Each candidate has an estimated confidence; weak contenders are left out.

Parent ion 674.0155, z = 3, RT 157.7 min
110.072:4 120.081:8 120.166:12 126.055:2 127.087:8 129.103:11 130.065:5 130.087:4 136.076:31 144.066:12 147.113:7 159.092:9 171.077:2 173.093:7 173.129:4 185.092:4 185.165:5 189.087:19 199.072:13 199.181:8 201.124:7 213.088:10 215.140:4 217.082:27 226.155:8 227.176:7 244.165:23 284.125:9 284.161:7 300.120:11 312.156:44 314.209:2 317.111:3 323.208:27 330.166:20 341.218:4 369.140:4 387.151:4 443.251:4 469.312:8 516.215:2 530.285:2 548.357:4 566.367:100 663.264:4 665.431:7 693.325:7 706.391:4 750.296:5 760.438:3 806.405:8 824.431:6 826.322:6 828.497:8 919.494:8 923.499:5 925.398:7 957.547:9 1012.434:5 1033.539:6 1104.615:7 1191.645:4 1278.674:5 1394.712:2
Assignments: imm(F) (120.081), y1-18 (129.103), y1-17 (130.087), imm(Y) (136.076), y1 (147.113), int(LS-28) (173.129), int(SP) (185.092), a2 (189.087), b2-18 (199.072), int(LL-28) (199.181), int(LS) (201.124), int(PD) (213.088), int(TL) (215.140), b2 (217.082), y2-18 (226.155), int(LL) (227.176), y2 (244.165), int(SPD) (300.120), b3-18 (312.156), int(LLS) (314.209), int(PPK) (323.208), b3 (330.166), int(SPDS) (387.151), b4 (443.251), y4 (469.312), b5 (530.285), y5 (566.367), int(PDSSFE) (663.264), y6 (665.431), y7 (828.497), y8 (957.547), y9 (1104.615), y10 (1191.645), y11 (1278.674)
Peptide: DTLLSPDSSFEYVPPKPK
Confidence in the match: 0.99
Modifications: none
Chemical formula: C93H142N20O30
Calculated mass: 2019.0201 Da
Precursor mass error: +2.3 ppm
Intensity explained: 73%
Order not shown by the fragments: D1-T2, P6-D7, P15-K16

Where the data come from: Sample source (organism): Homo sapiens. The sample: strain: HEK293T; material: cells; method: Q Exactive, data-dependent MS/MS. Proteolytic enzyme: trypsin. Tandem mass spectra were obtained by HCD.